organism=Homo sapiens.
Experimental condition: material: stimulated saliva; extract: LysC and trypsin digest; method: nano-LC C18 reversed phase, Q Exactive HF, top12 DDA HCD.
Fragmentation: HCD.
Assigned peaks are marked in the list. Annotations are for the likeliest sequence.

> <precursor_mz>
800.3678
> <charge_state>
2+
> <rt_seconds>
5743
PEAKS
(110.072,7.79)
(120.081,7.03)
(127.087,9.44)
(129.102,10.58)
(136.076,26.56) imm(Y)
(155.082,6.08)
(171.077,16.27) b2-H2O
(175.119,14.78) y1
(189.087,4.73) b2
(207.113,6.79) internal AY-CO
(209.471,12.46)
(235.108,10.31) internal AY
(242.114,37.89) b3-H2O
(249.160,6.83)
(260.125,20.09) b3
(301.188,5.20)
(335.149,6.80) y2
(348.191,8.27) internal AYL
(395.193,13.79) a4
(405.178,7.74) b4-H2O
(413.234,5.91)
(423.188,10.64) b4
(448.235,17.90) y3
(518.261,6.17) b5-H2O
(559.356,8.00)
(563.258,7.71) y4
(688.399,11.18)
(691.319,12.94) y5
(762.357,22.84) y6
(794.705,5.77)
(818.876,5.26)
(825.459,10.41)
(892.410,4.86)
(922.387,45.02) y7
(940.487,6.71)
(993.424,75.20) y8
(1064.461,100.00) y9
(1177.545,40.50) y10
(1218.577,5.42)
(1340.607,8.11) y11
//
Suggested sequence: STAYLAAC[Carbamidomethyl]AQDLC[Carbamidomethyl]R (confidence 0.99)
Modifications: carbamidomethylation on C8 and carbamidomethylation on C13
Theoretical neutral mass: 1598.7181 Da
Mass error: +1.8 ppm
Intensity explained: 80%
Bond coverage: 12 of 13
Protein match: Mucin-5B (MUC5B, Q9HC84)
Position in protein: 280-293
Taxon: Homo sapiens
Measured neutral mass: 1598.721 Da